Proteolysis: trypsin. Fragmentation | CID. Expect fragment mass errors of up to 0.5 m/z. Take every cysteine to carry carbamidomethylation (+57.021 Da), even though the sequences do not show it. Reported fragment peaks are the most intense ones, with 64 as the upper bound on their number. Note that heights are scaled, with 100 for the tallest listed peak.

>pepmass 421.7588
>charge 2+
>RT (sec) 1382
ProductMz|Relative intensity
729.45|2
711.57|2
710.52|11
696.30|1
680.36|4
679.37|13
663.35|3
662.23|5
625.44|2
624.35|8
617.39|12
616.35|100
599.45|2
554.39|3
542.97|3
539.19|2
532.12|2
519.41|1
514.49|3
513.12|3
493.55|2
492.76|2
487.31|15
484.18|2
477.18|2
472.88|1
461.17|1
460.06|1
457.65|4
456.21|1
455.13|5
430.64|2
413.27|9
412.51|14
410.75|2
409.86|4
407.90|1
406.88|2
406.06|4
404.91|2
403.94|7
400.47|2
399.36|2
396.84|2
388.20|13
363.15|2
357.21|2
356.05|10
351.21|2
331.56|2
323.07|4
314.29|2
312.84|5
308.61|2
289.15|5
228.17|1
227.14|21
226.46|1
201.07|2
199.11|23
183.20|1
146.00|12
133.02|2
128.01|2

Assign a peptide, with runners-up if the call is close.
1) LIEVVRN - high

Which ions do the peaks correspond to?
289.15 = y2 +RN, 388.20 = y3 +V, 487.31 = y4 +V, 616.35 = y5 +E, 308.61 = y5^2, 729.45 = y6 +I, 227.14 = b2 +LI, 455.13 = b4 +EV, 554.39 = b5 +V, 710.52 = b6 +R, 199.11 = a2, 412.51 = precursor-18^2, 456.21 = b4 iso1, 617.39 = y5 iso1, 711.57 = b6 iso1